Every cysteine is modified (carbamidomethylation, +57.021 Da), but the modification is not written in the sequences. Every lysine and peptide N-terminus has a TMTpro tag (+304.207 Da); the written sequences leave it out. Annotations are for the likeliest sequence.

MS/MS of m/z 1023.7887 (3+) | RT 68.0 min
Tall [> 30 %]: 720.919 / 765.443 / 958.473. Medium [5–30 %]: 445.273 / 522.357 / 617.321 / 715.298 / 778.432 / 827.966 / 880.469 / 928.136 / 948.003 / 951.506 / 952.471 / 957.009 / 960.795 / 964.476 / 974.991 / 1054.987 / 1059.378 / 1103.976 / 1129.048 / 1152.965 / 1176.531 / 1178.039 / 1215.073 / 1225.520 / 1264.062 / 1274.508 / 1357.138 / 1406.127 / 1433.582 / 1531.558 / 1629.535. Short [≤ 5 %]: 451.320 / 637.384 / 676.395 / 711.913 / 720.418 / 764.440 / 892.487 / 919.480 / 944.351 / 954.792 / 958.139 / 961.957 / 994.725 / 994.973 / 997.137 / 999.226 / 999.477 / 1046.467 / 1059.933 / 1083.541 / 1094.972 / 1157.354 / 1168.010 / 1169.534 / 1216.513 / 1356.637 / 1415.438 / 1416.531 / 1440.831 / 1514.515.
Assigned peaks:
y1+: 451.32
y2+: 522.36
y3+: 637.38
y5+: 765.44
y6+: 880.47
y7+: 951.51
y9+: 1440.83
y9++: 720.92
y10++: 778.43
y11++: 827.97
y12++: 892.49
y13++: 957.01
y16++: 1178.04
y18++: 1264.06
b4+: 715.30
b7+: 1157.35
b9+: 1415.44
b10+: 1514.52
b11+: 1629.54
b13++: 1059.93
b15++: 1152.97
b18++: 1274.51
y9-H2O++: 711.91
y13-H2O++: 948.00
y16-H3PO4++: 1129.05
y16-NH3++: 1169.53
y18-H3PO4++: 1215.07
b2-H3PO4+: 445.27
b4-H3PO4+: 617.32
b6-H3PO4+: 944.35
b7-H3PO4+: 1059.38
b10-H3PO4+: 1416.53
b11-H3PO4+: 1531.56
b14-H3PO4++: 1046.47
b15-H3PO4++: 1103.98
b17-H3PO4++: 1168.01
b18-H3PO4++: 1225.52
internal-DGKA: 676.40
Putative peptide: GT(+79.97)GDCS(+79.97)DEEVDGKADGADAK 0.99
Elemental formula: C100[13C]21H198N26[15N]6O53P2S | Monoisotopic mass: 3068.3505 Da | Mass error: -2.0 ppm | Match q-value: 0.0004 | Protein: Myosin-9 (Myh9, Q8VDD5) | Residues: 1938-1957 | Protein's organism: Mus musculus | Observed mass: 3068.344 Da | Residues the ladder does not order: G1-T2, G3-D4, C5-D7, G12-K13, G16-A17

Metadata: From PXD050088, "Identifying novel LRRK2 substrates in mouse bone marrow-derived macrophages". Sample source (organism): Mus musculus. The study asks how the Parkinson's disease-linked LRRK2 G2019S variant, and a kinase-dead D1994A mutant, change LRRK2 substrate phosphorylation in mouse bone marrow-derived macrophages after lysosomal damage. Wild-type and mutant macrophages, untreated or treated with LLOMe, were compared by TMTpro 16-plex proteomics and phosphoproteomics with four replicates per condition. Experimental condition: material: bone marrow-derived macrophages. The proteins were cleaved with trypsin. Run on Orbitrap Eclipse, fragmented with CID.